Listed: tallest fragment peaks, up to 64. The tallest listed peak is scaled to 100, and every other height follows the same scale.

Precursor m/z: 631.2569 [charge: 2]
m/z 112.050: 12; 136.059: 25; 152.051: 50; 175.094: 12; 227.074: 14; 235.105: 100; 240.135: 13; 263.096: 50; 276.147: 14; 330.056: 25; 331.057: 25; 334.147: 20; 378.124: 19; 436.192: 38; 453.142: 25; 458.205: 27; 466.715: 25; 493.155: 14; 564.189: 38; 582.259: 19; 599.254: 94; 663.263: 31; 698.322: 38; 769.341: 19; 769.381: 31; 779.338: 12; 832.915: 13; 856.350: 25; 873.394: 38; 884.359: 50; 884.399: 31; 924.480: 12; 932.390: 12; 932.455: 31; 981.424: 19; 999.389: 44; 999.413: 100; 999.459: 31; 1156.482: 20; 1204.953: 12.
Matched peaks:
436.192	y(3)
599.254	y(4)
698.322	y(5)
769.341	y(6)
884.399	y(7)
999.413	y(8)
378.124	b(3)
493.155	b(4)
564.189	b(5)
663.263	b(6)
235.105	a(2)
453.142	internal YC(cam)E
Best match: DFDDAVYC(cam)EK [near certain, 99%]
Chemical formula: C54H76N12O21S
Precursor error: +1.9 ppm
Intensity explained: 44%
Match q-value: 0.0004
Protein match: Ribonuclease R (rnr, P21499)
Position in protein: 278-287
Observed mass: 1260.499 Da

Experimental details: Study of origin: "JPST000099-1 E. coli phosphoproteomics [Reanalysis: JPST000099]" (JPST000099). Organism(s): Escherichia coli. Conditions of this sample: extract: phosphopeptide enrichment. The enzyme used for digestion was trypsin. Instrument used: TripleTOF 5600.